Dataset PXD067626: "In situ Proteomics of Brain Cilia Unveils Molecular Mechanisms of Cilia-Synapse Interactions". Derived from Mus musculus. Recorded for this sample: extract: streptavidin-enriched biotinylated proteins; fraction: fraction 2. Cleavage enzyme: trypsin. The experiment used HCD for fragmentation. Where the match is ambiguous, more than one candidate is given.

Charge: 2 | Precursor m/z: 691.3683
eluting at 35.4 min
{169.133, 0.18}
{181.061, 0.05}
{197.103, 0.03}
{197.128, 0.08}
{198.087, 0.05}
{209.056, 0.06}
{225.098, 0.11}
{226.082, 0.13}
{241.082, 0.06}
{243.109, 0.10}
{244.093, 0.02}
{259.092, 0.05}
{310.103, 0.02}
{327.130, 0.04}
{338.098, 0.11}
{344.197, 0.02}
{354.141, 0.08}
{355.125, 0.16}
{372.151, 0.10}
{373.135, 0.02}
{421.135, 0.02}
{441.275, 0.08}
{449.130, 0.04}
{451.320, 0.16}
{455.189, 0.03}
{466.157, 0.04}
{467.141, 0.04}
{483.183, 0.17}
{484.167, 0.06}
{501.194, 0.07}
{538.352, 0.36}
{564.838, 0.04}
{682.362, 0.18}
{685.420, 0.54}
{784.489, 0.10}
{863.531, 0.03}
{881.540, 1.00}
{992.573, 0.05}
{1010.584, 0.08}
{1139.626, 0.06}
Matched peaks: 451.320 is y_1 +K[+304.2071] | 538.352 is y_2 +S | 685.420 is y_3 +F | 784.489 is y_4 +V | 881.540 is y_5 +P | 441.275 is y_5 2+ | 1010.584 is y_6 +E | 1139.626 is y_7 +E | 243.109 is b_2 +QN | 372.151 is b_3 +E | 501.194 is b_4 +E | 863.531 is y_5-H2O | 992.573 is y_6-H2O | 225.098 is b_2-H2O | 226.082 is b_2-NH3 | 354.141 is b_3-H2O | 355.125 is b_3-NH3 | 483.183 is b_4-H2O | 484.167 is b_4-NH3 | 682.362 is precursor-H2O 2+ | 169.133 is int. PV-CO | 197.128 is int. PV | 241.082 is int. EE-H2O | 244.093 is int. NE | 259.092 is int. EE | 344.197 is int. PVF | 373.135 is int. NEE
Potential peptides:
1) QNEEPVFSK[+304.2071] (very strong)
Monoisotopic mass: 1380.7210 Da; Intensity explained: 88%; Cleavages seen: 7 of 8; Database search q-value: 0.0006; Protein's organism: Mus musculus